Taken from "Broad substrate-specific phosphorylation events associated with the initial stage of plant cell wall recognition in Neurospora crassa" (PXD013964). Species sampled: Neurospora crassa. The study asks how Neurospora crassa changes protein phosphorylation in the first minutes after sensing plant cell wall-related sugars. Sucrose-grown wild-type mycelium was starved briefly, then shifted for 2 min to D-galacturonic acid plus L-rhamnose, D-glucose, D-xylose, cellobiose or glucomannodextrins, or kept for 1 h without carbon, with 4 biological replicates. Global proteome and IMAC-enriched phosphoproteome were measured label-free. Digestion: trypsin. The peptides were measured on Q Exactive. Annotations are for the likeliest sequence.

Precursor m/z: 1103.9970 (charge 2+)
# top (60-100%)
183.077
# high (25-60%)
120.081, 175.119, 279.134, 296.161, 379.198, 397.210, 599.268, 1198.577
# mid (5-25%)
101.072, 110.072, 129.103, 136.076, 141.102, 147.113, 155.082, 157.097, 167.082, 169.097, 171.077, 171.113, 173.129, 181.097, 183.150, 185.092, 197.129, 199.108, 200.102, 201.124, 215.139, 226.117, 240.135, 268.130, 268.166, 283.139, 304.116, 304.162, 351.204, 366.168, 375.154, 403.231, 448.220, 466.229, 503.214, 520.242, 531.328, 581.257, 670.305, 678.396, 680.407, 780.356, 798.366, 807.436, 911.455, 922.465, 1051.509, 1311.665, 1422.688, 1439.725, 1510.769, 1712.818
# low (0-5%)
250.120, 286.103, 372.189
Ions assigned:
183.077,b2-H3PO4
296.161,b3-H3PO4
599.268,b6-H3PO4
1198.577,y9
120.081,imm(F)
397.210,b4-H3PO4
175.119,y1
1311.665,y10
807.436,y6
1051.509,y8
670.305,b7-H3PO4
403.231,y3
922.465,y7
304.162,y2
678.396,y5
200.102,internal-AQ
798.366,b8-H3PO4
101.072,imm(Q)
375.154,internal-TSDA
1510.769,y12
304.116,internal-TSD
911.455,b9-H3PO4
531.328,y4
1439.725,y11
520.242,internal-DEFK
1422.688,y11-NH3
215.139,internal-LT
197.129,internal-LT-H2O
1712.818,y14
286.103,internal-TSD-H2O
Peptide call: (+42.01)-S(+79.97)ALTSDAQLFEDEFKVER
Conf.: 98%
Modifications: acetylation on the N-terminus and phosphorylation on S1
Bonds covered: 13 of 17
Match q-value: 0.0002
Residues the ladder does not order: S1-T4, S5-D6